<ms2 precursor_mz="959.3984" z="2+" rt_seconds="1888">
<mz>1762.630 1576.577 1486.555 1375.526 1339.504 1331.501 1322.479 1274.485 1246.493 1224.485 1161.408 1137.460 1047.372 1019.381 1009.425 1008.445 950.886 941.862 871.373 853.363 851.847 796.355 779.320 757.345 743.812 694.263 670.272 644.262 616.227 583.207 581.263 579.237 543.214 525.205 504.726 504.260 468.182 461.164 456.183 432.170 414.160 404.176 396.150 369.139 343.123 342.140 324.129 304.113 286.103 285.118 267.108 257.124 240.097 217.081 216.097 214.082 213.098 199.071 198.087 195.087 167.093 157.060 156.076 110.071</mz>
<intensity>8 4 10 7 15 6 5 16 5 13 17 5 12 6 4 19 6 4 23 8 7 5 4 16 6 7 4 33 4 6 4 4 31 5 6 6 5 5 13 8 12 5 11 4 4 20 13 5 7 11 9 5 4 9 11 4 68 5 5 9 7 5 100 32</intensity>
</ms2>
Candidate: AGSSEFDSEHNLTSNEGH (confidence 99%)
Elemental formula: C77H112N24O34 | Mass error: +2.6 ppm | Share of listed intensity explained: 66% | Bonds covered: 12 of 17 | Species: Homo sapiens | Residues whose order the peaks leave open: A1-S3, S4-E5, S8-E9, H10-N11
Assignments:
imm(H)	110.071
y1	156.076
y2-H2O	195.087
b3-H2O	198.087
int SE-H2O	199.071
y2	213.098
b3	216.097
int SE	217.081
int EH	267.108
b4-H2O	285.118
int SSE-H2O	286.103
int SSE	304.113
y3-H2O	324.129
y3	342.140
a5	404.176
b5-H2O	414.160
b5	432.170
y4	456.183
int SEHN	468.182
y9++	504.726
y5-H2O	525.205
y5	543.214
b6	579.237
y6	644.262
y12++	670.272
b7	694.263
y13++	743.812
y7	757.345
y15++	851.847
precursor-NH3++	950.886
y9	1008.445

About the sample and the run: Species sampled: Homo sapiens. Sample details: clinical group: histologically normal; time: adult; material: CD8+ T cells; extract: basic reversed-phase peptide fractionation; method: basic reversed-phase fractionation, LTQ Orbitrap Elite; fraction: 15. These are HCD spectra.